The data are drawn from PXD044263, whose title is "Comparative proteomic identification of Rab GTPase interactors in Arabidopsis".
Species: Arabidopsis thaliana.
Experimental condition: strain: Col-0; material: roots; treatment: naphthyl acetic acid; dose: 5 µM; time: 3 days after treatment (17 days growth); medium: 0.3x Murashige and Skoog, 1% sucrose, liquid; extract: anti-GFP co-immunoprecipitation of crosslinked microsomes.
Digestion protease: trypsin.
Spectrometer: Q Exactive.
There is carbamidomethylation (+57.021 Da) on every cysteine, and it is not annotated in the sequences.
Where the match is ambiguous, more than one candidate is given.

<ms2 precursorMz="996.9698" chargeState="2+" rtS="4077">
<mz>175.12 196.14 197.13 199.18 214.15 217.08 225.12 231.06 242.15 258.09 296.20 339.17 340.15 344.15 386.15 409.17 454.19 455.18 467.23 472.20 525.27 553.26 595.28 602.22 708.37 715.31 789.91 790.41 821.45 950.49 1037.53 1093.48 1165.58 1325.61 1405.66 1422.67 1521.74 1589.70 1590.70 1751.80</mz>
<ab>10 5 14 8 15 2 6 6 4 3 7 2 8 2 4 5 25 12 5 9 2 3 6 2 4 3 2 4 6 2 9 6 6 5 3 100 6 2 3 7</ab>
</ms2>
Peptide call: QIDDVPCQSELLQYER
Confidence in the match: high, 99%
Molecular formula: C84H133N23O31S; Calculated mass: 1991.9259 Da; Error: -0.4 ppm; Backbone bonds with an ion: 12 of 15; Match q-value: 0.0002
Peak assignments: 1422.67 (y11), 454.19 (b4-H2O), 214.15 (a2), 197.13 (internal VP), 455.18 (b4-NH3), 175.12 (y1), 472.20 (b4), 1037.53 (y8), 340.15 (b3-NH3), 1751.80 (y14), 821.45 (y6), 1521.74 (y12), 231.06 (internal DD), 1165.58 (y9), 595.28 (y4), 225.12 (b2-NH3), 467.23 (y3), 1325.61 (y10), 708.37 (y5), 242.15 (b2), 386.15 (internal PCQ), 1405.66 (y11-NH3), 553.26 (b5-H2O), 715.31 (internal PCQSEL), 258.09 (internal PC), 339.17 (b3-H2O), 950.49 (y7), 602.22 (internal PCQSE), 344.15 (internal IDD), 217.08 (internal SE)